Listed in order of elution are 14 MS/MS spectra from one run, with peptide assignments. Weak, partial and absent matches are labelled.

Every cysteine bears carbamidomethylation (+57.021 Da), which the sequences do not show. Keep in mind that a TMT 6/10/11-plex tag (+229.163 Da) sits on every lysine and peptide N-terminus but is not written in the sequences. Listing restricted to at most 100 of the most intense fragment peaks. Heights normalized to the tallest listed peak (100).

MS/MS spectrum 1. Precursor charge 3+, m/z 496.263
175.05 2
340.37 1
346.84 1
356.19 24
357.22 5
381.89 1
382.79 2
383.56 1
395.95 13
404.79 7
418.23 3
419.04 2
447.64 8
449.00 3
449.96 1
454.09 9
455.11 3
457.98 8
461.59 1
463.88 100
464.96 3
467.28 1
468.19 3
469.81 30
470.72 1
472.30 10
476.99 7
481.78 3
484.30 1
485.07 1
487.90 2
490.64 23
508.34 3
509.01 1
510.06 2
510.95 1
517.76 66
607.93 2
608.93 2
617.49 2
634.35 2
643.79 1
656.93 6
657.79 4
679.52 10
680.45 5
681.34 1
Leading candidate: GS(ph)PTRPNPPVR
Certainty: secure, 98%
Protein match: Dihydropyrimidinase-related protein 3 (Dpysl3, Q62188) | Location: 521-531 | Observed mass: 1485.767 Da
Peak labels: b2-H3PO4+ = 356.19, b2-H3PO4+ isotope = 357.22, y7++ = 418.23, b2+ = 454.09, b2+ isotope = 455.11, parent-H3PO4+++ = 463.88, y4+ = 468.19, y9++ = 517.76, b10-H3PO4++ = 607.93, b10++ = 656.93, y6+ = 679.52, y6+ isotope = 680.45

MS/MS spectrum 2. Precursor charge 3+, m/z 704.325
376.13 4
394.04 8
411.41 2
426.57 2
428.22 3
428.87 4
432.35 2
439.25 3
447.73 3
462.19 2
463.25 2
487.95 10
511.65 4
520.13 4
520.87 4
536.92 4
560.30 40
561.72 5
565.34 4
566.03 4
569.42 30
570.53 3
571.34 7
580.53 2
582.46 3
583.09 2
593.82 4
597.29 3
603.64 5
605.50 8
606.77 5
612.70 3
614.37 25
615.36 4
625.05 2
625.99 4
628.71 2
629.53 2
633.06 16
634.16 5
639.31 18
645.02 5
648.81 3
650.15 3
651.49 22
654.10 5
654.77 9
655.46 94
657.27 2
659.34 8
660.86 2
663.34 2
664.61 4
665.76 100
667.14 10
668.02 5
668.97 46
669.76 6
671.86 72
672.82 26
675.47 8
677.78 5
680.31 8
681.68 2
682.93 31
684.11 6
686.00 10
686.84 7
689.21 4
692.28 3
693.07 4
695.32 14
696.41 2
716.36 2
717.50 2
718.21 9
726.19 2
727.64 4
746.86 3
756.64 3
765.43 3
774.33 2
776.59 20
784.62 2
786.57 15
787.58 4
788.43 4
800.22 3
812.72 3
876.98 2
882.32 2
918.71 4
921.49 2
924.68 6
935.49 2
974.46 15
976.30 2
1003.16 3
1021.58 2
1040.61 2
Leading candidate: QSHS(ph)PQPSS(ph)PEPSK
Certainty: favoured, 75%
Other candidates: QSHS(ph)PQPS(ph)SPEPSK [outside chance, 20%]
The fragments leave the site open.
Protein match: Junctophilin-1 (Jph1, Q9ET80) | Location: 472-485 | Observed mass: 2109.953 Da
Peak labels for the leading candidate: y5++ = 394.04, y2+ = 463.25, b6++ = 487.95, y3+ = 560.30, y8++ = 569.42, b9-H3PO4++ = 614.37, y10-H3PO4++ or y9++ = 633.06, b4-H3PO4+ = 651.49, parent-H3PO4+++ = 671.86, b11++ = 776.59, y5+ = 786.57, y5+ isotope = 787.58, b6+ = 974.46

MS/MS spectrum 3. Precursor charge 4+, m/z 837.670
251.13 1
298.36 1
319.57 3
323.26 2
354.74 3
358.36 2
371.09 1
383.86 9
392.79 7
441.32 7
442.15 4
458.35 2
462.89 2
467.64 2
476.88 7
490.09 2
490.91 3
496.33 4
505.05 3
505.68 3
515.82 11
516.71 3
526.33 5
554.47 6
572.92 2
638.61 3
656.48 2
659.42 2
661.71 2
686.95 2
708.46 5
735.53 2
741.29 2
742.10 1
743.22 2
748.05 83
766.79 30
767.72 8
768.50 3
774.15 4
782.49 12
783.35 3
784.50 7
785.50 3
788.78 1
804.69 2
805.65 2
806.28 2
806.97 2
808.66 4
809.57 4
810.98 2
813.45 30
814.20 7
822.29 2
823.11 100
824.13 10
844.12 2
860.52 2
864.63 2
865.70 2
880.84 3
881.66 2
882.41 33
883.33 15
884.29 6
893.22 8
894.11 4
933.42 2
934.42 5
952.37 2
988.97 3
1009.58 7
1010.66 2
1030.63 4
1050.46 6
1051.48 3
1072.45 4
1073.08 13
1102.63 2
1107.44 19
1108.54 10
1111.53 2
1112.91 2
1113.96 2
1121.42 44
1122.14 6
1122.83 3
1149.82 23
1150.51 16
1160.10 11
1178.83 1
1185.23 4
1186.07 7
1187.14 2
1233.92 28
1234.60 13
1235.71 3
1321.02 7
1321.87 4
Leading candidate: QTS(ph)QQPAGPPAQQRPPPQGGPPQPGPGPQR
Certainty: favoured, 70%
Other candidates: QT(ph)SQQPAGPPAQQRPPPQGGPPQPGPGPQR [outside chance, 30%]
The fragments leave the site open.
Protein match: Synapsin-1 (Syn1, O88935) | Location: 447-476 | Observed mass: 3346.651 Da
Peak labels for the leading candidate: b1+ = 358.36, y10++ = 515.82, y7+ = 708.46, y22+++ = 748.05, y23+++ = 766.79, y16++ = 782.49, b5-H3PO4+ = 784.50, b5-H3PO4+ isotope = 785.50, parent-H3PO4++++ = 813.45, y25+++ = 823.11, b14-H3PO4++ = 844.12, b5+ = 882.41, b5+ isotope = 883.33, y9+ = 933.42, b8-H3PO4+ = 1009.58, b8-H3PO4+ isotope = 1010.66, y10+ = 1030.63, b7+ = 1050.46, b7+ isotope = 1051.48, b18++ = 1102.63, b8+ = 1107.44, b8+ isotope = 1108.54, y22++ = 1121.42, y23++ = 1149.82, b20-H2O++ = 1150.51, y24++ = 1185.23, y25++ = 1233.92

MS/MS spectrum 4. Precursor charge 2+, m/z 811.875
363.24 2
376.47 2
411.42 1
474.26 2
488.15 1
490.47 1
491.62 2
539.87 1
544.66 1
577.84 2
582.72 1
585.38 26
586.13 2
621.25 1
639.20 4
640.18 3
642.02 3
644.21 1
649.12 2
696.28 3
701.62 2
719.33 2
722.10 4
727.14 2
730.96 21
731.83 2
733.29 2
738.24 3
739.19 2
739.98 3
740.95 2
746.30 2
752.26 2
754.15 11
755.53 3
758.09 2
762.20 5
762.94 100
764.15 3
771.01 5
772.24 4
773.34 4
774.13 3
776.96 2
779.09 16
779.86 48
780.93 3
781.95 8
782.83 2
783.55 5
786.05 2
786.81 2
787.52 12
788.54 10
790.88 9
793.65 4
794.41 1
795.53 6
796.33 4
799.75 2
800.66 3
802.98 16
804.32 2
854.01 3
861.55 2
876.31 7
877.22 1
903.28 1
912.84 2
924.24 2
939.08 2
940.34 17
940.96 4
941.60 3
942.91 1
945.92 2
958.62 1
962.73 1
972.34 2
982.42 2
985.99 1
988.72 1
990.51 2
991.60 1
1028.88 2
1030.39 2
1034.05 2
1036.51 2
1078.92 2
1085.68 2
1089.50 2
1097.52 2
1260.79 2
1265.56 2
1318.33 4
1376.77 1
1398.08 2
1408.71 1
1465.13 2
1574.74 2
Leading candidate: QTGS(ph)PGM(ox)IYSTR
Certainty: probable, 90%
Protein match: Voltage-gated potassium channel subunit beta-2 (Kcnab2, P62482) | Location: 17-28 | Observed mass: 1621.735 Da
Peak labels: b4-H3PO4+ = 585.38, y5+ = 639.20, a5+ = 752.26, b5-H2O+ = 762.20, parent-H3PO4++ = 762.94, b5+ = 779.86, b5+ isotope = 780.93, parent-H2O++ = 802.98, y8+ = 940.34, b8+ = 1097.52, y11+ = 1265.56

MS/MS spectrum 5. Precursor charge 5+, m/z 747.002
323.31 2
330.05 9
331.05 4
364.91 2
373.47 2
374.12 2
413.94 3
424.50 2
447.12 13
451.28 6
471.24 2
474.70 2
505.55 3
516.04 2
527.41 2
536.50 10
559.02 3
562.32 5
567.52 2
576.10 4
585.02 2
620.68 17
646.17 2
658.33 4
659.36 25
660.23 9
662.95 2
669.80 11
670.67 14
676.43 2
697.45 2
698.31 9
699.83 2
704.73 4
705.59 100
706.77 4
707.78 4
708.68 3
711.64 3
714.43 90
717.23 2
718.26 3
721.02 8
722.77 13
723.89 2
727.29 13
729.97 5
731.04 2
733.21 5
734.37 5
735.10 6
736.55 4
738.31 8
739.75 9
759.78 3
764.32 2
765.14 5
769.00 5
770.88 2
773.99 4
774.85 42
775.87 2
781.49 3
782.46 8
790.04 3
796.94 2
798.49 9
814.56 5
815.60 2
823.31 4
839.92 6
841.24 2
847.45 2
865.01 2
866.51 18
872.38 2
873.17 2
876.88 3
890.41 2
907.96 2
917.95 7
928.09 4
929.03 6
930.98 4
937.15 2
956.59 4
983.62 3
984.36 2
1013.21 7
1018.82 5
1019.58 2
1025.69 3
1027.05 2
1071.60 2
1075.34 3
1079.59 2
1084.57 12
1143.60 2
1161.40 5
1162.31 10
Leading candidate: KAEAAAAPAVAPGPAQPGHVS(ph)PTPATTSPGEK
Certainty: uncertain, 60%
Other candidates: KAEAAAAPAVAPGPAQPGHVSPT(ph)PATTSPGEK [outside chance, 35%]
The fragments leave the site open.
Protein match: Numb-like protein (Numbl, O08919) | Location: 243-274 | Observed mass: 3729.974 Da
Peak labels for the leading candidate: b2++ or y4++ = 330.05, b7++ = 536.50, y3+ = 562.32, b9++ = 620.68, y4+ = 659.36, y4+ isotope = 660.23, b10++ = 669.80, b11++ = 705.59, y21+++ = 774.85, b13++ = 782.46, y22+++ = 798.49, y6+ = 847.45, b15++ = 866.51, y19++ = 1084.57

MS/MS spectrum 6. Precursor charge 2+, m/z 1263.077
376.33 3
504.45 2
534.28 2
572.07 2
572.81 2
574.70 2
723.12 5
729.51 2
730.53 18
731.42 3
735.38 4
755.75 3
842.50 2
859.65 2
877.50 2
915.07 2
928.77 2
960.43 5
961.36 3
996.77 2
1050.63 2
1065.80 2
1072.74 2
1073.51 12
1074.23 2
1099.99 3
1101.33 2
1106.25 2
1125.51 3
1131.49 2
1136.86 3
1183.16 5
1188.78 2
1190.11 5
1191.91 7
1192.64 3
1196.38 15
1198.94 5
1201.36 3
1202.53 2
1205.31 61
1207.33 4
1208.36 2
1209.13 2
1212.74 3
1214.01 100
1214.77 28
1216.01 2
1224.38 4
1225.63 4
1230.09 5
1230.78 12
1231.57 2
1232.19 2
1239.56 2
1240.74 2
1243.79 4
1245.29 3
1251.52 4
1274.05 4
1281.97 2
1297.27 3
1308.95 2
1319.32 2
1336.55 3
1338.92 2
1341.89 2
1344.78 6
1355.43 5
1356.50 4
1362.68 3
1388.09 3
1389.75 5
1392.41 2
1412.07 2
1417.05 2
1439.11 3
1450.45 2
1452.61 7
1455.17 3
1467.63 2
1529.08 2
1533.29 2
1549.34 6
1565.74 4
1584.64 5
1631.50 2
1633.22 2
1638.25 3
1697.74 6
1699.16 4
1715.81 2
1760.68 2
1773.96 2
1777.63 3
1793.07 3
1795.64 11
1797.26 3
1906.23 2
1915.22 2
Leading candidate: SSPAYCTS(ph)SSDITEPEQK
Certainty: uncertain, 60%
Other candidates: SSPAYCTSSS(ph)DITEPEQK [outside chance, 15%]; SSPAYCT(ph)SSSDITEPEQK [outside chance, 15%]; SSPAYCTSS(ph)SDITEPEQK [outside chance, 5%]
The fragments leave the site open.
Protein match: Ras/Rap GTPase-activating protein SynGAP (Syngap1, F6SEU4) | Location: 816-833 | Observed mass: 2524.139 Da
Peak labels for the leading candidate: y2+ = 504.45, y4+ = 730.53, y4+ isotope = 731.42, b5+ = 735.38, y6+ = 960.43, y6+ isotope = 961.36, y7+ = 1073.51, y8+ = 1188.78, parent-H3PO4++ = 1214.01, b10-H3PO4+ = 1239.56, b10-H3PO4+ isotope = 1240.74, y10-H2O+ = 1344.78, y10+ = 1362.68, b11+ = 1452.61, b12-H3PO4+ = 1467.63, b12+ = 1565.74, b14-H3PO4+ = 1697.74, b14-H2O+ = 1777.63, b14+ = 1795.64

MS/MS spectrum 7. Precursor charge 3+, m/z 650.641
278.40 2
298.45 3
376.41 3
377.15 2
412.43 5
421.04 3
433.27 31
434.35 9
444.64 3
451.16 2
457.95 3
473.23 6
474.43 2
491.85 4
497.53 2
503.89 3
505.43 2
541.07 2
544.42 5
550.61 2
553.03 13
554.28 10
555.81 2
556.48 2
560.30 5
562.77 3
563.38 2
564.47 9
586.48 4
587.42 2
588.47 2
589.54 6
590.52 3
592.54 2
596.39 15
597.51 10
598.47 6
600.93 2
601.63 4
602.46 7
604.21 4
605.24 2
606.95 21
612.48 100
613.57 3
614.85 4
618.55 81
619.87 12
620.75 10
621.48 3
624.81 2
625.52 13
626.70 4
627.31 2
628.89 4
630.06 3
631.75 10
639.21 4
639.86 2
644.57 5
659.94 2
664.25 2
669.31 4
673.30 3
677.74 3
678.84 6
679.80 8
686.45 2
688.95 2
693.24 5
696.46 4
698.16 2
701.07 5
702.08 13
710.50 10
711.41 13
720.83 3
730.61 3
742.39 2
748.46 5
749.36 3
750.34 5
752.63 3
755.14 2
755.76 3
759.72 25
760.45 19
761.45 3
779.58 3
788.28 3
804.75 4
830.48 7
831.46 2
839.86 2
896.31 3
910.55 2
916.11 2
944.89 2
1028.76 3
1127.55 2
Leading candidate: DSCSS(ph)PPSLNYGK
Certainty: probable, 95%
Protein match: Protein Shroom2 (Shroom2, A2ALU4) | Location: 1161-1173 | Observed mass: 1948.901 Da
Peak labels: y1+ = 376.41, y2+ = 433.27, y2+ isotope = 434.35, y8++ = 553.03, b8++ = 564.47, y3+ = 596.39, y10++ = 679.80, y4+ or b11-H3PO4++ = 710.50, y11++ or b11++ = 759.72, y6+ = 910.55, b8+ = 1127.55

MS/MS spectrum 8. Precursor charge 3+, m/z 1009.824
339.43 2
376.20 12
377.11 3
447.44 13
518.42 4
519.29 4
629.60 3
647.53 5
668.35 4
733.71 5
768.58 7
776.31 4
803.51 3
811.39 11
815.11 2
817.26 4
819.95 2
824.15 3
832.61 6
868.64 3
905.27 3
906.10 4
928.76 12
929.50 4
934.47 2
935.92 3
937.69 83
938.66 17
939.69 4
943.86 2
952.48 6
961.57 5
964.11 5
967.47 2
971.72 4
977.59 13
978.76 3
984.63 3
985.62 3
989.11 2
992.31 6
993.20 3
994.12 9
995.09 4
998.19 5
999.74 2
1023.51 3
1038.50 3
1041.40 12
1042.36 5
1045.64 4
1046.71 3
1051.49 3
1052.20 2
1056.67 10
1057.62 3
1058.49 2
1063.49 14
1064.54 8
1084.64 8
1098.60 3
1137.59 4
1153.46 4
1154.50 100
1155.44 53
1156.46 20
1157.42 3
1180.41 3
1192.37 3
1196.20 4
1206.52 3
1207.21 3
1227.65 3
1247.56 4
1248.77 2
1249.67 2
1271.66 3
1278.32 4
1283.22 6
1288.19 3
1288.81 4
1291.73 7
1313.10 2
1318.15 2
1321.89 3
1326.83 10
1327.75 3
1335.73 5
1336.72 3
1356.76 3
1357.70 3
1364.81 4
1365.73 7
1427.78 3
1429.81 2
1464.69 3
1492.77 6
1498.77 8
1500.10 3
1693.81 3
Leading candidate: QAQSS(ph)TEIPLQAESGQGTEEEAAK
Certainty: uncertain, 50%
Other candidates: QAQS(ph)STEIPLQAESGQGTEEEAAK [uncertain, 45%]
The fragments leave the site open.
Protein match: A-kinase anchor protein 12 (Akap12, Q9WTQ5) | Location: 231-254 | Observed mass: 3026.450 Da
Peak labels for the leading candidate: y1+ = 376.20, y1+ isotope = 377.11, y2+ = 447.44, y3+ = 518.42, y5+ = 776.31, b5+ = 811.39, y16-H2O++ or y16-NH3++ = 928.76, y16++ = 937.69, parent-H3PO4+++ = 977.59, y17++ = 994.12, b7+ = 1041.40, b7+ isotope = 1042.36, b8-H3PO4+ = 1056.67, b8-H3PO4+ isotope = 1057.62, y8+ = 1063.49, y8+ isotope = 1064.54, b8+ = 1154.50, b8+ isotope = 1155.44, b21-H3PO4++ = 1206.52, b23++ or y23-H2O++ = 1326.83, y12+ = 1464.69, b11+ = 1492.77

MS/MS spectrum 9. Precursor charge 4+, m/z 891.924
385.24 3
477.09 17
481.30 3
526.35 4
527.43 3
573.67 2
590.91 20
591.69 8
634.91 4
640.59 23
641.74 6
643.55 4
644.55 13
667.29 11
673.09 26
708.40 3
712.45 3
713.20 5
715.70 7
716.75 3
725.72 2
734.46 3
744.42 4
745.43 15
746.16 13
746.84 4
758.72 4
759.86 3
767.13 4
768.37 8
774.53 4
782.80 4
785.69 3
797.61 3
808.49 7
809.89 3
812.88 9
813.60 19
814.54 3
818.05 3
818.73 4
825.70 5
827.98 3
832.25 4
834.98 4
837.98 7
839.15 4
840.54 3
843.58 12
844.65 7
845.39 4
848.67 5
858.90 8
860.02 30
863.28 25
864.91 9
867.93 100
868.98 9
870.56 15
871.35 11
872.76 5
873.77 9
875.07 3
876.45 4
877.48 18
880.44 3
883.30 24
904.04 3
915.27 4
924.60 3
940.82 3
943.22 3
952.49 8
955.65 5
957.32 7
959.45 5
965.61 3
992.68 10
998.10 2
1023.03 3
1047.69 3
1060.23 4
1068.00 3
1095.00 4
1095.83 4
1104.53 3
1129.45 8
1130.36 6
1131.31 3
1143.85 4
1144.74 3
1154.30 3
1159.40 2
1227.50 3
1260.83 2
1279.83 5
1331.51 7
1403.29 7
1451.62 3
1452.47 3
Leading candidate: KYSDVEVPASVTGHSFASDGDSGTCS(ph)PLR
Certainty: probable, 85%
Other candidates: KYSDVEVPASVTGHSFASDGDS(ph)GTCSPLR [outside chance, 5%]; KYSDVEVPASVTGHSFASDGDSGT(ph)CSPLR [outside chance, 5%]
The fragments leave the site open.
Protein match: Alpha-adducin (Add1, Q9QYC0) | Location: 406-434 | Observed mass: 3563.667 Da
Peak labels for the leading candidate: y3+ = 385.24, b4++ = 477.09, b6++ = 590.91, b7++ = 640.59, b15+++ = 673.09, y5+ = 712.45, b19+++ = 812.88, y6+ = 813.60, y6+ isotope = 814.54, parent-H3PO4++++ = 867.93, y7+ = 870.56, y10+ = 1129.45, y10+ isotope = 1130.36, b7+ = 1279.83, y12+ = 1331.51

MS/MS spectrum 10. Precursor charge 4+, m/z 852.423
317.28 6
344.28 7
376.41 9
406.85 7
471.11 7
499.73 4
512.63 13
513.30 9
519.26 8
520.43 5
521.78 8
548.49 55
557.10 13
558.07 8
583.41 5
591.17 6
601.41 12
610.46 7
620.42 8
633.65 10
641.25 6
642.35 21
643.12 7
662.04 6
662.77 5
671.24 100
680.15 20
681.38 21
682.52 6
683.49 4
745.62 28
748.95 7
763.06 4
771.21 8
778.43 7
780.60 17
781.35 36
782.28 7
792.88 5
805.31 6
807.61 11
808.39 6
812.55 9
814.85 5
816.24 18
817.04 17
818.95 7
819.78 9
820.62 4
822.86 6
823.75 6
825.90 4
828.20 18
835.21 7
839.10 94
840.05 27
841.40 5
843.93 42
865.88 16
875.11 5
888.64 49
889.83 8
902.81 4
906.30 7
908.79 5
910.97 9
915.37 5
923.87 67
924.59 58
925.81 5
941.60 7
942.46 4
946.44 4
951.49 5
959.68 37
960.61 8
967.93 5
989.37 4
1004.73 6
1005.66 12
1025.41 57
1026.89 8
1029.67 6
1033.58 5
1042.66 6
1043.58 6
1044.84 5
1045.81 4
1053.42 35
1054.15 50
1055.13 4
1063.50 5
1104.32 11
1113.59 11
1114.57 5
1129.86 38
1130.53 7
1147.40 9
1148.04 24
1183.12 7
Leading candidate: SPPVAMETASTGMAAVPDALDHSPSS(ph)TLK
Certainty: uncertain, 40%
Other candidates: SPPVAMETASTGMAAVPDALDHSPSST(ph)LK [outside chance, 30%]; SPPVAMETASTGMAAVPDALDHSPS(ph)STLK [outside chance, 20%]; SPPVAMETASTGMAAVPDALDHS(ph)PSSTLK [outside chance, 10%]
The fragments leave the site open.
Protein match: Reticulon-1 (Rtn1, Q8K0T0) | Location: 70-98 | Observed mass: 3405.663 Da
Peak labels for the leading candidate: b1+ = 317.28, y1+ = 376.41, b4+ = 610.46, b5+ = 681.38, b5+ isotope = 682.52, b14++ = 781.35, b15-H2O++ = 807.61, b6+ = 812.55, parent-H3PO4++++ = 828.20, y13++ = 839.10, b16++ or y23+++ = 865.88, y15-H3PO4++ = 875.11, y14++ = 888.64, y15++ = 923.87, y16++ = 959.68, y17++ = 1025.41, b8+ = 1042.66, y18++ = 1053.42, y19++ = 1104.32, b9+ = 1113.59, b9+ isotope = 1114.57, y20++ = 1148.04, y21++ = 1183.12

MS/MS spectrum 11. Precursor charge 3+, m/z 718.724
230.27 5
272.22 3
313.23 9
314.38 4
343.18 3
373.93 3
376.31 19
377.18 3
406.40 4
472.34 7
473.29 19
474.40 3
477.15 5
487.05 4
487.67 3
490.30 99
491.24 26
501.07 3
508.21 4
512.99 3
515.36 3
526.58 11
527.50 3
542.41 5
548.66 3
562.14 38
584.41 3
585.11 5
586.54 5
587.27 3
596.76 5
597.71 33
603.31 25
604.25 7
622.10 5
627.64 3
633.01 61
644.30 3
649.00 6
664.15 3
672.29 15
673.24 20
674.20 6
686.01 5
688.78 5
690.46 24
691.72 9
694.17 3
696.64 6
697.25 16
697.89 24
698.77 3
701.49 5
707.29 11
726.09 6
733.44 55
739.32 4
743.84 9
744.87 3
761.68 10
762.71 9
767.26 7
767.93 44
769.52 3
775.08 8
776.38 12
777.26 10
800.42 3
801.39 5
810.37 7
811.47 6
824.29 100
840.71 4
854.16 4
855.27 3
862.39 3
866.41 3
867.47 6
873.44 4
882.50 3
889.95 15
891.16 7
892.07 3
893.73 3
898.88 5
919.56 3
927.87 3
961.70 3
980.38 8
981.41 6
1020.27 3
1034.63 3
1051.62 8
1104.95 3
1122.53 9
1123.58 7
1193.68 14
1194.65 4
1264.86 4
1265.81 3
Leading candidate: ST(ph)QLLQAAAAEASLNK
Certainty: favoured, 65%
Other candidates: S(ph)TQLLQAAAAEASLNK [outside chance, 30%]
The fragments leave the site open.
Protein match: AP2-associated protein kinase 1 (Aak1, Q3UHJ0) | Location: 650-665 | Observed mass: 2153.150 Da
Peak labels for the leading candidate: y1+ = 376.31, y1+ isotope = 377.18, y2-NH3+ = 473.29, y2-NH3+ isotope = 474.40, y2+ = 490.30, y2+ isotope = 491.24, b7++ = 526.58, b8++ = 562.14, b9++ = 597.71, y3+ = 603.31, y3+ isotope = 604.25, b10++ = 633.01, y4+ = 690.46, b11++ = 697.25, b4+ = 739.32, y5+ = 761.68, b13++ = 776.38, b6-H3PO4+ = 882.50, b15++ = 889.95, y15++ = 919.56, b6+ = 980.38, b6+ isotope = 981.41, b7+ = 1051.62, b8+ = 1122.53, b8+ isotope = 1123.58, b9+ = 1193.68, b9+ isotope = 1194.65

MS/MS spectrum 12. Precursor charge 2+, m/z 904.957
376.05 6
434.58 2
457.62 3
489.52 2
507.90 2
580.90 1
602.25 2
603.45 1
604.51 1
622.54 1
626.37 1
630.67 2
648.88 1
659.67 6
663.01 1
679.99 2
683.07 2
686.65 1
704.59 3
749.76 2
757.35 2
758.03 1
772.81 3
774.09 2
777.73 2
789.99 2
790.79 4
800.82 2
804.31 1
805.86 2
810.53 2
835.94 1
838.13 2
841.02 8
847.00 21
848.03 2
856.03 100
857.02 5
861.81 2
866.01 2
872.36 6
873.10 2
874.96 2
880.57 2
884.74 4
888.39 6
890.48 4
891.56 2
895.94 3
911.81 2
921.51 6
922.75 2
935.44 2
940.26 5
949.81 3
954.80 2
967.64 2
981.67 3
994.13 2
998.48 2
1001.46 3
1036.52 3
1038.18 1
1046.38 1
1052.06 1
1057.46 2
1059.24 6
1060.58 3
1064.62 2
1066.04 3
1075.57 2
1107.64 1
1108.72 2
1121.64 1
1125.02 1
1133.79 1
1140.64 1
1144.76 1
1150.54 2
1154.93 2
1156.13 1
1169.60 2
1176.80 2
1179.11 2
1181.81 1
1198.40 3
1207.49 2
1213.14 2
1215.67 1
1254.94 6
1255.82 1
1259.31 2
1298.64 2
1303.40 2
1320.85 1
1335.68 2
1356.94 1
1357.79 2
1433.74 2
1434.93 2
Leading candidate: ASS(ph)FADMMGILK
Certainty: favoured, 65%
Other candidates: AS(ph)SFADMMGILK [outside chance, 35%]
The fragments leave the site open.
Protein match: Mitochondrial fission regulator 1-like (Mtfr1l, Q9CWE0) | Location: 233-244 | Observed mass: 1807.899 Da
Peak labels for the leading candidate: y2+ = 489.52, b4-H3PO4+ = 604.51, y4+ = 659.67, y5+ = 790.79, parent-H3PO4++ = 856.03, b6+ = 888.39, b7-H2O+ = 1001.46, y7+ = 1036.52, b9+ = 1207.49, y9+ = 1254.94, y9+ isotope = 1255.82, b11+ = 1433.74, b11+ isotope = 1434.93

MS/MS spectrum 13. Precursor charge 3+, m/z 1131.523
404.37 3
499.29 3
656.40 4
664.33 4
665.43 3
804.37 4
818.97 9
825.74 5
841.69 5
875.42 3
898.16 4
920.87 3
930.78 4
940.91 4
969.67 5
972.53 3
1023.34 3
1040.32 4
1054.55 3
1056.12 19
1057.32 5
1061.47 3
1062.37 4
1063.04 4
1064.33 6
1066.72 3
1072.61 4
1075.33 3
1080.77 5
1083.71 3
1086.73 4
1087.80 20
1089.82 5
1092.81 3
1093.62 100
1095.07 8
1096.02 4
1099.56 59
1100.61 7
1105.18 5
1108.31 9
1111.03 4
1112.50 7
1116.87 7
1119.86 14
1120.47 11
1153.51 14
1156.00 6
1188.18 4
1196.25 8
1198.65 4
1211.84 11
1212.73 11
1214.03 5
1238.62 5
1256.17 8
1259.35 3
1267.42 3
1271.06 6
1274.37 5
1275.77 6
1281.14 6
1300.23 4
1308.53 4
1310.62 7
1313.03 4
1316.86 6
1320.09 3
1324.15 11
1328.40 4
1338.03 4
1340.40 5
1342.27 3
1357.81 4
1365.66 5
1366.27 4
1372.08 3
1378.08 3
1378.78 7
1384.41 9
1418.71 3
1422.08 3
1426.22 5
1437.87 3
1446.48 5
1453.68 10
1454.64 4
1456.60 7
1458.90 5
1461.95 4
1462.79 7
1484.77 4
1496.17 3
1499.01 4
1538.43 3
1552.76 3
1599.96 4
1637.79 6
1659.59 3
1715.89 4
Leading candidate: SSLFPFEDAFLDDSHGDQALS(ph)SGLSSPTR
Certainty: uncertain, 40%
Other candidates: SSLFPFEDAFLDDSHGDQALSSGLSS(ph)PTR [outside chance, 25%]; SSLFPFEDAFLDDSHGDQALSS(ph)GLSSPTR [outside chance, 10%]; SSLFPFEDAFLDDSHGDQALSSGLS(ph)SPTR [outside chance, 5%]
The fragments leave the site open.
Protein match: Cytoplasmic polyadenylation element-binding protein 3 (Cpeb3, Q7TN99) | Location: 419-447 | Observed mass: 3391.547 Da
Peak labels for the leading candidate: b2+ = 404.37, b4+ = 664.33, y8+ = 804.37, b18++ = 1119.86, b20++ = 1211.84, b26-H3PO4++ = 1461.95

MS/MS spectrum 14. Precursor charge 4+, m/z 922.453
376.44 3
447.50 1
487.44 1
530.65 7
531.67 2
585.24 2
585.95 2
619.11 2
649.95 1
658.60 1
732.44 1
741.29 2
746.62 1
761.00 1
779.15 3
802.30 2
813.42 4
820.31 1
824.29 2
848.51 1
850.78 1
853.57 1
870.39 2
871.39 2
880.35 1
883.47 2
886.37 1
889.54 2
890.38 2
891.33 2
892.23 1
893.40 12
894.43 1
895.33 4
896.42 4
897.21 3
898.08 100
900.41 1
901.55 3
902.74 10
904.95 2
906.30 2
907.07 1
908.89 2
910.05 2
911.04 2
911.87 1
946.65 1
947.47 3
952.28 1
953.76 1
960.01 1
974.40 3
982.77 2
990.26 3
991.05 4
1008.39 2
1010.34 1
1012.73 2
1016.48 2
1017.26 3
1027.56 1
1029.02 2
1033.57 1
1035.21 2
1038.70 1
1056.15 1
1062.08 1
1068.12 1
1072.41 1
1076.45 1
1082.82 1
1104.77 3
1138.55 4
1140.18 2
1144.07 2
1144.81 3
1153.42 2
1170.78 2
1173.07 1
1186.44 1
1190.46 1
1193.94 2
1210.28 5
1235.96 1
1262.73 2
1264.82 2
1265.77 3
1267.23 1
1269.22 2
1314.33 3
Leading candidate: MPSLPQDGVIQGSS(ph)PVDLGTELPYQCTMK
Certainty: favoured, 65%
Other candidates: MPSLPQDGVIQGS(ph)SPVDLGTELPYQCTMK [outside chance, 20%]
The fragments leave the site open.
Protein match: Tubulin polyglutamylase TTLL7 (Ttll7, A4Q9F0) | Location: 1-29 | Observed mass: 3685.783 Da
Peak labels for the leading candidate: y1+ = 376.44, b6+ = 883.47, b15-H2O++ or y13++ = 893.40, parent-H3PO4++++ = 898.08, b15++ = 902.74, y15++ = 991.05, b18-H3PO4++ = 1017.26, y7-H2O+ = 1138.55, b23-H3PO4++ = 1265.77

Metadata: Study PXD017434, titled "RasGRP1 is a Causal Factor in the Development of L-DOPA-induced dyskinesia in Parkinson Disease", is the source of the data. Origin (species): Mus musculus. Recorded for this sample: material: striatum; treatment: L-DOPA; extract: phosphopeptide enrichment (Fe-NTA). The proteins had been digested by trypsin. Note that the data were acquired on Orbitrap Fusion with CID fragmentation. Fragment masses are of low resolution, good to about 0.5 m/z.